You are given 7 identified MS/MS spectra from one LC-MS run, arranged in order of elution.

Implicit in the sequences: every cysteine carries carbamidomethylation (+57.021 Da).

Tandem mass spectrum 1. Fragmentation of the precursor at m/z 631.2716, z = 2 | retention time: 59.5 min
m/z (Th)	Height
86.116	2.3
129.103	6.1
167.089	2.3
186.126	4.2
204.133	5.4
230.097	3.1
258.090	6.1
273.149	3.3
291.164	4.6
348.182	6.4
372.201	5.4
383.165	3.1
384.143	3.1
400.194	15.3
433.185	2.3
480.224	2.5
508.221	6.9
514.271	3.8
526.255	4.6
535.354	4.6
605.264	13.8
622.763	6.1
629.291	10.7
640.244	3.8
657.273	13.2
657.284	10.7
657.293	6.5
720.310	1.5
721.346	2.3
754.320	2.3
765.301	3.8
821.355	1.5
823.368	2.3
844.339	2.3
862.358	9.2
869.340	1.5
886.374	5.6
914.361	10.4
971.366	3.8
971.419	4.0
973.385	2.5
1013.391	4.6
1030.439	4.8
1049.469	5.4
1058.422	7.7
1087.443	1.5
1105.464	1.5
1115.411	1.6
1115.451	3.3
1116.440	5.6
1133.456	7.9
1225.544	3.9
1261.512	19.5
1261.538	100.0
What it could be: {"RNEPCPCGSGK": "very high"}
Matched peaks:
129.103,y1-H2O
204.133,y2
291.164,y3
348.182,y4
372.201,a3
383.165,b3-NH3
400.194,b3
480.224,b4-NH3
508.221,y5
605.264,y6
622.763,p-NH3++
640.244,b5-NH3
657.273,b5
754.320,b6
765.301,y7
844.339,y8-H2O
862.358,y8
914.361,b7
971.366,b8
973.385,y9-H2O
1058.422,b9
1087.443,y10-H2O
1115.451,b10
1261.538,p

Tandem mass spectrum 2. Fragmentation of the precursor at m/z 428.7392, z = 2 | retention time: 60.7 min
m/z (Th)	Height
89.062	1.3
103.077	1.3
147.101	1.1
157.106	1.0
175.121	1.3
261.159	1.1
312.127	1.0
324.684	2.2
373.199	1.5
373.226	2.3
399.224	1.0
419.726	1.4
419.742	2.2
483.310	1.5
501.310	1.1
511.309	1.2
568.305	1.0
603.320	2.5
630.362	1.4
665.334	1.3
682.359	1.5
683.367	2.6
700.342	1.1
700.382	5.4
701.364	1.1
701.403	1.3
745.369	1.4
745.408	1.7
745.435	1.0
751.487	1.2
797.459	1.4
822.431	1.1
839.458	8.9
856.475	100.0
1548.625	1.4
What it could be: {"RPGSIGNR": "high"}
Matched peaks:
175.121,y1
419.742,p-H2O++
483.310,a5
511.309,b5
603.320,y6
665.334,b7-NH3
682.359,b7
683.367,y7-NH3
700.382,y7

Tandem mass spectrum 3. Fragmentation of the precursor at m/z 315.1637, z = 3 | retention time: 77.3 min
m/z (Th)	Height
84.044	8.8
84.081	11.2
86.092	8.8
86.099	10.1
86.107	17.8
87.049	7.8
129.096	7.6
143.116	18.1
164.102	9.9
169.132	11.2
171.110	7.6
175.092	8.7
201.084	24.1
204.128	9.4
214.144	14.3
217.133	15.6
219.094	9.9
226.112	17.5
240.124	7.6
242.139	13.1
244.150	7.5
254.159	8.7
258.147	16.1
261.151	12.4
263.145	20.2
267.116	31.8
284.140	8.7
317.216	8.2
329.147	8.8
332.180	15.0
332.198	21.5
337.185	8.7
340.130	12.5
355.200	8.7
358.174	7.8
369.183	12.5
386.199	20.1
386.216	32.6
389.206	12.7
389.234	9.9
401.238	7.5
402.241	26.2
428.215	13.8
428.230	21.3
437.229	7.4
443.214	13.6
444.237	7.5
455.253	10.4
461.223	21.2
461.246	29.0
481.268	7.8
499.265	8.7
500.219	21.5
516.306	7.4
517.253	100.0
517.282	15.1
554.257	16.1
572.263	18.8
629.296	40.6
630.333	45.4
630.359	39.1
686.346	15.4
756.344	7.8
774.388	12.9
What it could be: {"GLSPQEANK": "high"}
Matched peaks:
84.044,Imm-E-H2O
84.081,Imm-K-NH3
86.099,Imm-L/I
143.116,a2
171.110,b2
258.147,b3
261.151,y2
332.198,y3
337.185,b4-H2O
355.200,b4
572.263,y5-NH3
686.346,y6
756.344,y7-NH3

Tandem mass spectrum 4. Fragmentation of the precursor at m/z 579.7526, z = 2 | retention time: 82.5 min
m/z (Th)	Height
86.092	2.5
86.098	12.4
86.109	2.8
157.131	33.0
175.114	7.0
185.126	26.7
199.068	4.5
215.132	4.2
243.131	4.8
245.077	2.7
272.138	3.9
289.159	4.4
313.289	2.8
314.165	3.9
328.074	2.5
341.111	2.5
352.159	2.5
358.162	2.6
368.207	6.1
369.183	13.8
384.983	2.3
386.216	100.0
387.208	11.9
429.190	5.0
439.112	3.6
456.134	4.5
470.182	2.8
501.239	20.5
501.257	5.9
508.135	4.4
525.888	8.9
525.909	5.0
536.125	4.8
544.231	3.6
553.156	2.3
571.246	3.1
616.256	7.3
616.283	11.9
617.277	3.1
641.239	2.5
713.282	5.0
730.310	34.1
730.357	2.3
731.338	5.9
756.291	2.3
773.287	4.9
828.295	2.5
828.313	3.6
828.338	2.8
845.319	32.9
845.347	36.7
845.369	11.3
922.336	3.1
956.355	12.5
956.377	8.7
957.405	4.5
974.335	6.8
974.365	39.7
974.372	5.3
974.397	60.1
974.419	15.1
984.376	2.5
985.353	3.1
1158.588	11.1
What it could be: {"ALEDNDDPNR": "very high"}
Matched peaks:
86.098,Imm-L/I
157.131,a2
185.126,b2
243.131,int LE
272.138,y2-NH3
289.159,y2
314.165,b3
369.183,y3-NH3
386.216,y3
429.190,b4
501.239,y4
544.231,y9++
571.246,p-NH3++
616.256,y5
641.239,b6-NH3
713.282,y6-NH3
730.310,y6
773.287,b7
828.313,y7-NH3
845.347,y7
956.377,y8-H2O
974.372,y8
984.376,b9

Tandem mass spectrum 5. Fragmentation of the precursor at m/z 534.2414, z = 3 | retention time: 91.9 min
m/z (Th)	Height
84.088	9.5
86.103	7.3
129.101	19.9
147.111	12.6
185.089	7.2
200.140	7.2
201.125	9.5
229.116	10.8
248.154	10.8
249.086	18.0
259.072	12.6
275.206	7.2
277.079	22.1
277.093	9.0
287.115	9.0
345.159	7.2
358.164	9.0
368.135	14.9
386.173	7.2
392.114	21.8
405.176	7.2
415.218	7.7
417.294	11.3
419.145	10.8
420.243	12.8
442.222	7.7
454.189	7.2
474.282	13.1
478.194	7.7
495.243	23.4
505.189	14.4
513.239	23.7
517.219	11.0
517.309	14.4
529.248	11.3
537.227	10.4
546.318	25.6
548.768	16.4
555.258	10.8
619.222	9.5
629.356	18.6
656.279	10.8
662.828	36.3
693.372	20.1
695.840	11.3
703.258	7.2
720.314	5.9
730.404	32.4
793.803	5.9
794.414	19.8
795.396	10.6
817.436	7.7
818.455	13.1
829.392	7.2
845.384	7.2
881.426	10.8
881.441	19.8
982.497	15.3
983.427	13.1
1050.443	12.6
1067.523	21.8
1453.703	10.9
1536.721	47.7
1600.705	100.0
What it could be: {"M(ox)EDLNTSTM(ox)EAAKK": "very high"}
Matched peaks:
129.101,y1-H2O
147.111,y1
249.086,a2
259.072,b2-H2O
275.206,y2
358.164,int EDL
392.114,b3
442.222,y12+++
505.189,b4
546.318,y5
548.768,y10++
662.828,y12++
693.372,y6
703.258,b6-NH3
794.414,y7
881.441,y8
982.497,y9
1453.703,y13

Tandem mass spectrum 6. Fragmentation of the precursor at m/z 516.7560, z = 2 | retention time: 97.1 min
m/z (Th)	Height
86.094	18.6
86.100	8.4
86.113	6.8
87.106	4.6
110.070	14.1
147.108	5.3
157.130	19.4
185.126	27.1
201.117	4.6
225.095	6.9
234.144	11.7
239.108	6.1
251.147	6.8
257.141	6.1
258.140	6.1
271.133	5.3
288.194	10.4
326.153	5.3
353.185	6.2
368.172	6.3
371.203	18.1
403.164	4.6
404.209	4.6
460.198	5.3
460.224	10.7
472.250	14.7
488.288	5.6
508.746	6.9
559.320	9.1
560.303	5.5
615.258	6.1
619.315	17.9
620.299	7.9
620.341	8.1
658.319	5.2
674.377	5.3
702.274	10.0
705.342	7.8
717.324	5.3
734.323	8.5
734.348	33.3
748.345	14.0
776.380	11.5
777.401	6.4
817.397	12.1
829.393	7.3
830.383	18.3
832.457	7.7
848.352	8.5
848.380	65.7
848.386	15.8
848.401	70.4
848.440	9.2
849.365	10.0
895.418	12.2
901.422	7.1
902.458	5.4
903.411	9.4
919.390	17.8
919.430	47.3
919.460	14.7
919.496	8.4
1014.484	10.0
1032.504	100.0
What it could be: {"IANDFTHSK": "very high"}
Matched peaks:
86.094,Imm-L/I
110.070,Imm-H
185.126,b2
234.144,y2
371.203,y3
460.224,y8++
472.250,y4
619.315,y5
717.324,y6-NH3
734.348,y6
830.383,y7-H2O
848.386,y7
901.422,y8-H2O
919.430,y8
1032.504,p

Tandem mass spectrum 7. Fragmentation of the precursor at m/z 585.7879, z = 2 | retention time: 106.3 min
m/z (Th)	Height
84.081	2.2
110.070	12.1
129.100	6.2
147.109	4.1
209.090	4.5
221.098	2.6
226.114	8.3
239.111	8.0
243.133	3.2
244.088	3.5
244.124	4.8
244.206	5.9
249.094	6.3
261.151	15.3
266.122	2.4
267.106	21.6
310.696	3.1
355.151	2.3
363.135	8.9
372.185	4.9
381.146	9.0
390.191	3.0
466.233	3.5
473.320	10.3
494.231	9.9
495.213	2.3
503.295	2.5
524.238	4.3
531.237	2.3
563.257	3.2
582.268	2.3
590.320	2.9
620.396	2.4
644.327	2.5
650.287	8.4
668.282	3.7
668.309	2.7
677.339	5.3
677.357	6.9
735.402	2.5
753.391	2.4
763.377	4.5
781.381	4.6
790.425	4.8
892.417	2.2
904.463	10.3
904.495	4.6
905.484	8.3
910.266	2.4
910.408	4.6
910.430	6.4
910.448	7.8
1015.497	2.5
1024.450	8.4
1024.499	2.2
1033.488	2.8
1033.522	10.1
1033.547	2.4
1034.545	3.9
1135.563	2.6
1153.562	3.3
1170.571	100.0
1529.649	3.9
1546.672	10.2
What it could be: {"HENISSLENK": "very high"}
Matched peaks:
84.081,Imm-K-NH3
110.070,Imm-H
129.100,y1-H2O
147.109,y1
239.111,a2
243.133,int LE
244.124,y2-NH3
249.094,b2-H2O
261.151,y2
267.106,b2
363.135,b3-H2O
372.185,y3-H2O
381.146,b3
390.191,y3
466.233,a4
494.231,b4
563.257,b5-H2O
590.320,y5
650.287,b6-H2O
668.309,b6
677.339,y6
763.377,b7-H2O
781.381,b7
790.425,y7
892.417,b8-H2O
904.463,y8
910.430,b8
1015.497,y9-H2O
1024.450,b9
1033.522,y9

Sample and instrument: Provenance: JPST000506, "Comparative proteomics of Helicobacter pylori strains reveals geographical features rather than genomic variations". Sample conditions: organism: Helicobacter pylori. Digestion of the proteins employed trypsin.